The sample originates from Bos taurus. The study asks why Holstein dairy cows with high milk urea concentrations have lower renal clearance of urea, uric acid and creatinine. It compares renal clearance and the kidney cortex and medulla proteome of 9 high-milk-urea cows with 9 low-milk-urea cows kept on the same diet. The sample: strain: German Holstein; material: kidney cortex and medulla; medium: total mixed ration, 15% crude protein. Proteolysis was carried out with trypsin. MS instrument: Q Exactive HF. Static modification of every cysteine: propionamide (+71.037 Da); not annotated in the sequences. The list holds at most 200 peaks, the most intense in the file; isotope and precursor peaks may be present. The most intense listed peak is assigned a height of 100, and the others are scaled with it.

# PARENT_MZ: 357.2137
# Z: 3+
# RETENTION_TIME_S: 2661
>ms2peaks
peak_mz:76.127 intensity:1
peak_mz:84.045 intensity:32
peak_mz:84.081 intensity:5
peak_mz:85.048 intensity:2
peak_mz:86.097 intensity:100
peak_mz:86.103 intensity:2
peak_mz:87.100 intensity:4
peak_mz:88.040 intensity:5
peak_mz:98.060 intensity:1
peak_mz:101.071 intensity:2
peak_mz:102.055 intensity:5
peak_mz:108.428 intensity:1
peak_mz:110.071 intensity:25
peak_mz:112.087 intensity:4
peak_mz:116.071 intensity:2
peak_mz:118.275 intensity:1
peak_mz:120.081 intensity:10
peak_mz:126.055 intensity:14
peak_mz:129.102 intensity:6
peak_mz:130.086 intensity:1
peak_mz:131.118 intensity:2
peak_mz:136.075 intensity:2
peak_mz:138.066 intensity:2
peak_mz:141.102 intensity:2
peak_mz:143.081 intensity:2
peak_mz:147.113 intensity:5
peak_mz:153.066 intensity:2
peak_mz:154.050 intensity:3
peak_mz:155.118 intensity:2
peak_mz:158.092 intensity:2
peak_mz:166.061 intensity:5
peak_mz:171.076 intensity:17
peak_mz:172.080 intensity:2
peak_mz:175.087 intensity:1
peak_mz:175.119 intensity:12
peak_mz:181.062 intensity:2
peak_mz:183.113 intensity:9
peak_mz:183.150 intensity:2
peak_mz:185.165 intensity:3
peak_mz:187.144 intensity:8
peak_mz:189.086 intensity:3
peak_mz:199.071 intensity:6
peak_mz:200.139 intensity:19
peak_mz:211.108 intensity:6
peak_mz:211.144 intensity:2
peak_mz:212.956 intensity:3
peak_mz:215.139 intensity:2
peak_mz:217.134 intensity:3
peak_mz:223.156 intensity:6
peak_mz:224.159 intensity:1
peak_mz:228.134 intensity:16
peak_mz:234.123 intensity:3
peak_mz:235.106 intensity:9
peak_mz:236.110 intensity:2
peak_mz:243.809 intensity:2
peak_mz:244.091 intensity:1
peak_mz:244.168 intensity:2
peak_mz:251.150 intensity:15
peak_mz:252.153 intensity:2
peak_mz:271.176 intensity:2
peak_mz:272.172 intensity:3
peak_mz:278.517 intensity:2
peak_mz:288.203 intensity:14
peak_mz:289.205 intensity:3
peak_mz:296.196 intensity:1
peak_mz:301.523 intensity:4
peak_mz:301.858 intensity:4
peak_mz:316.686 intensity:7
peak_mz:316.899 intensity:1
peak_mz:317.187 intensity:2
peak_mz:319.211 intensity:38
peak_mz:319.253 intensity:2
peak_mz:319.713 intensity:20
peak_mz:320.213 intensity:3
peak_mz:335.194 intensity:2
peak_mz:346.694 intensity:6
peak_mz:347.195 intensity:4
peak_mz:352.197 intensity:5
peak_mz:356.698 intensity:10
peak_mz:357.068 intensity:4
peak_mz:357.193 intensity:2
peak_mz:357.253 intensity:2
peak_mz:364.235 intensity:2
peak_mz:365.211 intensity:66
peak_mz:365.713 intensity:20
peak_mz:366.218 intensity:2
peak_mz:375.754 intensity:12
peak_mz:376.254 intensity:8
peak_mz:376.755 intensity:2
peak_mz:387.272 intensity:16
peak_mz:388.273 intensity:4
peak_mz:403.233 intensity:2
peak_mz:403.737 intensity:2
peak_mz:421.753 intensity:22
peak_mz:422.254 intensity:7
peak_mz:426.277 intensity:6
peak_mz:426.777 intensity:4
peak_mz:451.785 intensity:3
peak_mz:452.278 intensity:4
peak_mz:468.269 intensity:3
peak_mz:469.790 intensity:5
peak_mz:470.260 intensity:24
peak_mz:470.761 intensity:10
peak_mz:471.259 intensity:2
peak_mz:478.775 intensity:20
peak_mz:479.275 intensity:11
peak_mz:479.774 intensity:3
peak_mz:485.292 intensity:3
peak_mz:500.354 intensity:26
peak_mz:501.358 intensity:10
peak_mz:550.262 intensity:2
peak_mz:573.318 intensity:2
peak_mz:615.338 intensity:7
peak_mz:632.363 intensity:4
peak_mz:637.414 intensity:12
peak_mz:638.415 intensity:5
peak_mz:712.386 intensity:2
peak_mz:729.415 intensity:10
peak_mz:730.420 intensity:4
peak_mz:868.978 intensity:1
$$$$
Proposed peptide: LNLPFGRPR
P(correct): 0.99
Modifications: none; Molecular formula: C49H80N16O11; Theoretical neutral mass: 1068.6192 Da; Error: +0.0 ppm; Matched intensity: 46%; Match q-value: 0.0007; Organism: Bos taurus; Residues the ladder does not order: G6-R7
Ion assignments: 175.119 [y1] | 272.172 [y2] | 485.292 [y4] | 632.363 [y5] | 316.686 [y5²⁺] | 729.415 [y6] | 365.211 [y6²⁺] | 243.809 [y6³⁺] | 421.753 [y7²⁺] | 478.775 [y8²⁺] | 228.134 [b2] | 158.092 [y1-NH3] | 468.269 [y4-NH3] | 615.338 [y5-NH3] | 712.386 [y6-NH3] | 470.260 [y8-NH3²⁺] | 211.108 [b2-NH3] | 200.139 [a2] | 183.150 [internal-LP-CO] | 211.144 [internal-LP] | 86.097 [imm. L/I] | 112.087 [imm. R-NH3] | 120.081 [imm. F] | 87.100 [imm. L/I isotope] | 317.187 [y5²⁺ isotope] | 365.713 [y6²⁺ isotope] | 366.218 [y6²⁺ 2nd isotope] | 422.254 [y7²⁺ isotope] | 470.761 [y8-NH3²⁺ isotope] | 471.259 [y8-NH3²⁺ 2nd isotope] | 479.275 [y8²⁺ isotope] | 479.774 [y8²⁺ 2nd isotope] | 730.420 [y6 isotope]